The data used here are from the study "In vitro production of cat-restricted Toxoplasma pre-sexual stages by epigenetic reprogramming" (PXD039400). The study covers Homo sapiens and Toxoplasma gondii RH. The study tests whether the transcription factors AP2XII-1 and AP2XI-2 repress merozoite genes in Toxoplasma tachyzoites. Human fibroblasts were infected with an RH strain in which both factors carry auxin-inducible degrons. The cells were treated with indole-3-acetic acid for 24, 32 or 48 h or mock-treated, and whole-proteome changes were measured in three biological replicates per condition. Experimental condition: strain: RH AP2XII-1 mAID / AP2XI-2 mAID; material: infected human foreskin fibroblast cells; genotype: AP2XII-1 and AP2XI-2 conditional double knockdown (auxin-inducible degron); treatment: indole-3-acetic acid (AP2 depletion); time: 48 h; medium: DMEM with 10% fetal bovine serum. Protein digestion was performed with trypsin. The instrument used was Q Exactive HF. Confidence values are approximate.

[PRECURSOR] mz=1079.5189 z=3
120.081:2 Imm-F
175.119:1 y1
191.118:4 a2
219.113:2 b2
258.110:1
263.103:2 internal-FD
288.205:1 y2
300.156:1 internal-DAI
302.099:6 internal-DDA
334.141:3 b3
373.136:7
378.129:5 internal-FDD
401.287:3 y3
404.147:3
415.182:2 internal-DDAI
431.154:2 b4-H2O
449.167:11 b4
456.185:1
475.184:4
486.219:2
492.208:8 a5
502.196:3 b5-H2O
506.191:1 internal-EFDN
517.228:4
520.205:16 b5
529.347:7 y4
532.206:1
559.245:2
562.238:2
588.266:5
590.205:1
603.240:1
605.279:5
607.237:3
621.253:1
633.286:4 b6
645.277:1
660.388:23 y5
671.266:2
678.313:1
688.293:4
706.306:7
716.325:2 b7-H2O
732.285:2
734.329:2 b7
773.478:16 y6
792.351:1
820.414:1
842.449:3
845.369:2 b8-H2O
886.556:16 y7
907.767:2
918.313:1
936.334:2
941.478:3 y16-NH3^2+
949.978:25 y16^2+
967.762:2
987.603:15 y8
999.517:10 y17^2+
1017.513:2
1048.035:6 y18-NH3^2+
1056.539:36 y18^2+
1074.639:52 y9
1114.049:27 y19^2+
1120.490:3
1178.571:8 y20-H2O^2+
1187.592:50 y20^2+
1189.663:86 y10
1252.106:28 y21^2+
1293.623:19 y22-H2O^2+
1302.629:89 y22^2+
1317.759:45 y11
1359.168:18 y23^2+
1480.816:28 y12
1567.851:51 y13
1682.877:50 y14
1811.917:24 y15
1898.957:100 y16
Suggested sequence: AFDDAITEFDNVSEDSYKDSTLIMQLLR
Probability: 0.99
Other possibilities: -
Error: +3.6 ppm | Intensity explained: 92% | Source protein: 14-3-3 protein (BN1205_049880, B9Q0N7) | Residues: 267-294 | Order not fixed by the main ion series: A1-F2